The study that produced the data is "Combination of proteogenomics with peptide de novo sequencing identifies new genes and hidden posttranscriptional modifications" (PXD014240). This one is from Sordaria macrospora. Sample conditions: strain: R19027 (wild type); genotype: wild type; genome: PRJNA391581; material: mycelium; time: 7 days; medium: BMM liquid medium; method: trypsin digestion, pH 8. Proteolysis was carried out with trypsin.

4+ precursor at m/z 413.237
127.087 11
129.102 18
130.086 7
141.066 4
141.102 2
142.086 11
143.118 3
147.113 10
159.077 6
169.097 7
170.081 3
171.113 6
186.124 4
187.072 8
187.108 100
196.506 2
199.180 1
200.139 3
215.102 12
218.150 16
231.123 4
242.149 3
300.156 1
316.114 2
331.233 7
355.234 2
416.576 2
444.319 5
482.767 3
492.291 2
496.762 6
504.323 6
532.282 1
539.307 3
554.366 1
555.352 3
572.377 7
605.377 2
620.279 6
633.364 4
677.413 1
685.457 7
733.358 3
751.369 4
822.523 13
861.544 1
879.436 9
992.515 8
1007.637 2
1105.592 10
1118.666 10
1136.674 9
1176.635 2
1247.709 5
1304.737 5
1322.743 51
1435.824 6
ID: DVLGEEGKHIQIIAK, firm, 99%
Modifications: none
Molecular formula: C73H124N20O23
Intensity explained: 76%
Cleavages seen: 12 of 14
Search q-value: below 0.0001
Protein match: Pyruvate kinase (SMACR_04927, A0A8S8ZME6)
Species: Sordaria macrospora
Order taken from the database: D1-V2, G7-K8
Marked peaks: 187.108 -> a2; 1322.743 -> y12; 129.102 -> y1-H2O; 218.150 -> y2; 822.523 -> y7; 215.102 -> b2; 147.113 -> y1; 1118.666 -> y10-H2O; 1136.674 -> y10; 187.072 -> GE internal; 130.086 -> y1-NH3; 685.457 -> y6; 331.233 -> y3; 572.377 -> y5; 159.077 -> GE-CO internal; 171.113 -> LG internal; 504.323 -> y9²⁺; 1435.824 -> y13; 1304.737 -> y12-H2O; 444.319 -> y4; 1247.709 -> y11-H2O; 633.364 -> y11²⁺; 186.124 -> GK internal; 143.118 -> LG-CO internal; 200.139 -> y2-H2O; 242.149 -> IQ internal; 555.352 -> y5-NH3; 492.291 -> HIQI internal; 316.114 -> GEE internal; 1007.637 -> y9; 355.234 -> IQI internal; 300.156 -> LGE internal